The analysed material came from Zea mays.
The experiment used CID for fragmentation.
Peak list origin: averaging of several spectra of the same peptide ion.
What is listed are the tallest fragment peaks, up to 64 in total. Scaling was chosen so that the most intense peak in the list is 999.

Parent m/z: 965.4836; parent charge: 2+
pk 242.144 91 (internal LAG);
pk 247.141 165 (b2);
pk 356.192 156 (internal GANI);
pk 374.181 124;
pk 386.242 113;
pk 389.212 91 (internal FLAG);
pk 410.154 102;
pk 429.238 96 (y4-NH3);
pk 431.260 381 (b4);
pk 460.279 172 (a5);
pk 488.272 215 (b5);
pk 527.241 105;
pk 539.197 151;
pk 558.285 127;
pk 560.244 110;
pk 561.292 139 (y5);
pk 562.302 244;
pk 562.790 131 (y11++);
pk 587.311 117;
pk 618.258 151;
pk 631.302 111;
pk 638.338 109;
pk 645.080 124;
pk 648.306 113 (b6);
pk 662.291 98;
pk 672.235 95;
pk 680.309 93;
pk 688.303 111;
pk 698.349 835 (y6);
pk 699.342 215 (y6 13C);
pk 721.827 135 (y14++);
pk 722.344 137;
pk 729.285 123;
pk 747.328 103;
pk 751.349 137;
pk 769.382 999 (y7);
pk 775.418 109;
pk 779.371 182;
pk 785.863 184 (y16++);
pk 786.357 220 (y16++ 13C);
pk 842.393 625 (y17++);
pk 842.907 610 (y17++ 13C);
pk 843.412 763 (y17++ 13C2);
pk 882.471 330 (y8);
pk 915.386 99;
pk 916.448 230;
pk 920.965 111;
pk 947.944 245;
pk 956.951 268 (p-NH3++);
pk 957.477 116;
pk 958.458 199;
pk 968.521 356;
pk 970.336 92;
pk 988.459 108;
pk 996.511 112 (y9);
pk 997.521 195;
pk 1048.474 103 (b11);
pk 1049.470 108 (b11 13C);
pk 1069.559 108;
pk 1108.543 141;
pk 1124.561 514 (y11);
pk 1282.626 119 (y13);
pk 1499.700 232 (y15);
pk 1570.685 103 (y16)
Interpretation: VFLAGC(cam)SAGANIAHDTAVR, high
PTMs: carbamidomethylation on C6
Explained intensity: 63%
Order taken from the database: V1-F2, S7-A8, G9-A10, D15-R19